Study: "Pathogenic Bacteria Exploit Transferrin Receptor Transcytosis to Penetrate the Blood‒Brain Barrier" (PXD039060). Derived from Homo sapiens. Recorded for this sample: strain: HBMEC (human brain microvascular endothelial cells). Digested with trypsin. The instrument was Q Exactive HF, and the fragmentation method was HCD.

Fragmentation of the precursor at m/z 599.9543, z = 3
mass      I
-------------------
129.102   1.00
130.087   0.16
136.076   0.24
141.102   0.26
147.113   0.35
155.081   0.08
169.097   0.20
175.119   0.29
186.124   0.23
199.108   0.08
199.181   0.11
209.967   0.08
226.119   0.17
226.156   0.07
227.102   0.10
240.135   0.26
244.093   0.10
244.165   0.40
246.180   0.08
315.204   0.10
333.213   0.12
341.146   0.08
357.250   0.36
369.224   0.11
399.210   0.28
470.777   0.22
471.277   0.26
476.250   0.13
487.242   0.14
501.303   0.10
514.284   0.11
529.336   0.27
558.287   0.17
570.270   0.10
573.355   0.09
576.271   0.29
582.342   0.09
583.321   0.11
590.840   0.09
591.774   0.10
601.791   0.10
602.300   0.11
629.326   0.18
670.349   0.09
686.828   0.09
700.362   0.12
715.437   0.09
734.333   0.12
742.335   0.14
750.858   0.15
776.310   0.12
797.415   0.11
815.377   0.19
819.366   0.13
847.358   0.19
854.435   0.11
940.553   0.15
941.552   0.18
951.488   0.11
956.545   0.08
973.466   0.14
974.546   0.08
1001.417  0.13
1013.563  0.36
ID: APEQEQAAPGPAAGGEAPK plus a sodium ion in place of a proton (+21.982 Da), site not determined (prob. 0.90)
Source protein: Brain acid soluble protein 1 (BASP1, P80723); Location: 103-121; Observed mass: 1796.841 Da
Marked peaks: y(1)-H2O at 129.102, y(1)-NH3 at 130.087, a(2) at 141.102, y(1) at 147.113, b(2) at 169.097, int. APG at 226.119, y(2)-H2O at 226.156, int. AAP at 240.135, int. GGE at 244.093, y(2) at 244.165, y(3) at 315.204, y(9)++ at 399.210, y(11)++ at 476.250, y(6) at 558.287, y(18)+++ at 576.271, y(7) at 629.326, y(15)++ at 686.828, y(8) at 700.362, y(16)-NH3++ at 742.335, y(16)++ at 750.858, b(7) at 776.310, y(9) at 797.415, y(17)++ at 815.377, a(8) at 819.366, b(8) at 847.358, y(10) at 854.435, y(11) at 951.488